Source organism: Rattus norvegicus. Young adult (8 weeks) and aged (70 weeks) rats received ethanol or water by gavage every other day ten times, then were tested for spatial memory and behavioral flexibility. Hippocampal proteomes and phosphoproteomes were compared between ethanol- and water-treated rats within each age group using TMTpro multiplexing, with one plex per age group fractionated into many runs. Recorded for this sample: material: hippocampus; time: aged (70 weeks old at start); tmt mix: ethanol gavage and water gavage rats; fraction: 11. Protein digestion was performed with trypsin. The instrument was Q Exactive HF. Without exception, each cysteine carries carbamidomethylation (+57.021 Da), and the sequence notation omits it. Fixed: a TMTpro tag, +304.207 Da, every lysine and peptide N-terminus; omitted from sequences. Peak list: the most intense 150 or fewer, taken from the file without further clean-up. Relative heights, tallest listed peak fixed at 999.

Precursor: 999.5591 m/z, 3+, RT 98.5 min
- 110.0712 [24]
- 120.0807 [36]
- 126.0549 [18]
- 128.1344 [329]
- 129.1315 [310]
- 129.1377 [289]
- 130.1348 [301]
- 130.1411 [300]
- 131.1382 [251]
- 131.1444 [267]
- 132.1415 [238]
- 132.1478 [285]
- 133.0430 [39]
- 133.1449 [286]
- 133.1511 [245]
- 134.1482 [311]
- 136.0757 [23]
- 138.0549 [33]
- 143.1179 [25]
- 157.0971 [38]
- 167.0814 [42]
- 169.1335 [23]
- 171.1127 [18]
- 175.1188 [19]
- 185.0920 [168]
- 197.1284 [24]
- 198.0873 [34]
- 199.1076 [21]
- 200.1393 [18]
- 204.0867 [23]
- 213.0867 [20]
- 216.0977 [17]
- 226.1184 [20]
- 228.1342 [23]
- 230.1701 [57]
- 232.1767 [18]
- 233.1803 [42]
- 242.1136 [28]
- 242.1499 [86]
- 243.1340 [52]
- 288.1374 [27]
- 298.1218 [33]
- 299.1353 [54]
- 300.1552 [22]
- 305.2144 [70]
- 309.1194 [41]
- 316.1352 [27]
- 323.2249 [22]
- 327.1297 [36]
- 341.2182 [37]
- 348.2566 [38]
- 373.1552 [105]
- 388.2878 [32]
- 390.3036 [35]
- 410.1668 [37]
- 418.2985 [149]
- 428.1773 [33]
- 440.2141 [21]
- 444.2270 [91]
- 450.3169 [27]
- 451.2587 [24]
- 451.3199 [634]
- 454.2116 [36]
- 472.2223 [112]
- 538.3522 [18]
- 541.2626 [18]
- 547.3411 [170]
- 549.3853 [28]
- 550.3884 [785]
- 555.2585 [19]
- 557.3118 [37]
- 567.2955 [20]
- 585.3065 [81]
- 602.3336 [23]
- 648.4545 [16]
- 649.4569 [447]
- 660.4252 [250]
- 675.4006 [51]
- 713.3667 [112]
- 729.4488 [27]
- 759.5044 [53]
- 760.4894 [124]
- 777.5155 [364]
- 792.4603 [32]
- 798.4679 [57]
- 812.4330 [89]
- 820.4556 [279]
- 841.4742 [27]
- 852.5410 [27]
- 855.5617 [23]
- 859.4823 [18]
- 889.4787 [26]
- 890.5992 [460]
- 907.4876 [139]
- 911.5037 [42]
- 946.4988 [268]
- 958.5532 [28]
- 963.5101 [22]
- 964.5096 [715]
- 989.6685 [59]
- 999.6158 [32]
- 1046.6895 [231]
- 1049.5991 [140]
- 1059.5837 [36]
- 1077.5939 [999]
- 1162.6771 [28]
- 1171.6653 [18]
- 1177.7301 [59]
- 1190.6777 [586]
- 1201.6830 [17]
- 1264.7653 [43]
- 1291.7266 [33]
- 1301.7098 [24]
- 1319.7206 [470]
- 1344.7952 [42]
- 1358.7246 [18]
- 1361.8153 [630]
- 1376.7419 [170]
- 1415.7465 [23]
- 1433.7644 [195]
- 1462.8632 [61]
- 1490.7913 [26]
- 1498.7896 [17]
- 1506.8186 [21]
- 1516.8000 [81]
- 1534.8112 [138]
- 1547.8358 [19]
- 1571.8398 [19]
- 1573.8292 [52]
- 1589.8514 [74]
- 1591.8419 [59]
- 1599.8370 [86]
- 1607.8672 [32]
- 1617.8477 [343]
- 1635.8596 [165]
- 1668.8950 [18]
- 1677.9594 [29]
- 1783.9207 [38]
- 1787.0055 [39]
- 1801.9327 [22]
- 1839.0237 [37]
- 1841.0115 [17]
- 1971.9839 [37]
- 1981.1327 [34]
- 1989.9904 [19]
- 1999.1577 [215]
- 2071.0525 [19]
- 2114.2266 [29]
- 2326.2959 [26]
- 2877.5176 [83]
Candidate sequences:
* IELCSGLLEGGTTPSMGVLQVVK | very high
Mods: only the fixed ones; Monoisotopic mass: 2995.6583 Da; Share of listed intensity explained: 84%; Bond coverage: 22 of 22; Neutral mass: 2995.655 Da; Order taken from the database: none
What each peak is:
128.13  reporter ion
129.13  reporter ion
129.14  reporter ion
130.13  reporter ion
130.14  reporter ion
131.14  reporter ion
131.14  reporter ion
132.14  reporter ion
132.15  reporter ion
133.04  imm. C(cam)
133.14  reporter ion
133.15  reporter ion
134.15  reporter ion
143.12  internal GL-CO
157.10  internal GV
167.08  internal PS-H2O
171.11  internal GL
185.09  internal PS
198.09  internal GGT-H2O
199.11  internal TP
200.14  internal QV-CO
216.10  internal GGT
228.13  internal QV
242.15  internal LQ
243.13  internal EL
288.14  internal MGV
298.12  internal PSM-H2O
300.16  internal LEG
305.21  whole tag
316.14  internal PSM
341.22  internal VLQ
373.16  internal PSMG
390.30  a1
418.30  b1
451.32  y1
472.22  internal PSMGV
547.34  b2
550.39  y2
585.31  internal PSMGVL
649.46  y3
660.43  b3
759.50  y4-H2O
760.49  y4-NH3
777.52  y4
792.46  a4
820.46  b4
889.48  b5-H2O
890.60  y5
907.49  b5
946.50  b6-H2O
964.51  b6
989.67  y6
1046.69  y7
1049.60  a7
1059.58  b7-H2O
1077.59  b7
1162.68  a8
1177.73  y8
1190.68  b8
1264.77  y9
1291.73  a9
1301.71  b9-H2O
1319.72  b9
1344.80  y10-NH3
1358.72  b10-H2O
1361.82  y10
1376.74  b10
1415.75  b11-H2O
1433.76  b11
1462.86  y11
1506.82  a12
1516.80  b12-H2O
1534.81  b12
1607.87  a13
1617.85  b13-H2O
1635.86  b13
1677.96  y14
1801.93  b15-H2O
1989.99  b17-H2O